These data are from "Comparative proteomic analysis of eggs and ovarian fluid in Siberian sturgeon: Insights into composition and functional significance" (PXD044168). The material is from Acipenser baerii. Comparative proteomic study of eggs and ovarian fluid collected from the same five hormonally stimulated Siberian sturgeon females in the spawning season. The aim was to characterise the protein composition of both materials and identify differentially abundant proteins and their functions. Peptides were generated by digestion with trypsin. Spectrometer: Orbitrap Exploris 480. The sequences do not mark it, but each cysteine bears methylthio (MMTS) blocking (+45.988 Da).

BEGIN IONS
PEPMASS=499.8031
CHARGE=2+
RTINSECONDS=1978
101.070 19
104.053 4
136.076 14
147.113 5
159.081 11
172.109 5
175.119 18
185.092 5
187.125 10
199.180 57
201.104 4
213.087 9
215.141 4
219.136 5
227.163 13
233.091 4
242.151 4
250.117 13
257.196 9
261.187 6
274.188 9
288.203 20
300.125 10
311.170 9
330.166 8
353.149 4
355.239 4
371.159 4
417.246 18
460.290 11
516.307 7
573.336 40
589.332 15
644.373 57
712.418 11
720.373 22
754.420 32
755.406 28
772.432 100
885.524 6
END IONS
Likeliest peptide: LIQAGVELR, probability 0.99
PTMs: none; Calculated monoisotopic mass: 997.5920 Da; Precursor error: -0.4 ppm; Specificity: one end was not made by the enzyme
Peaks accounted for: 175.12 y1, 288.20 y2, 417.25 y3, 573.34 y5, 644.37 y6, 772.43 y7, 885.52 y8, 754.42 y7-H2O, 755.41 y7-NH3, 199.18 a2, 242.15 int. IQ, 101.07 imm(Q)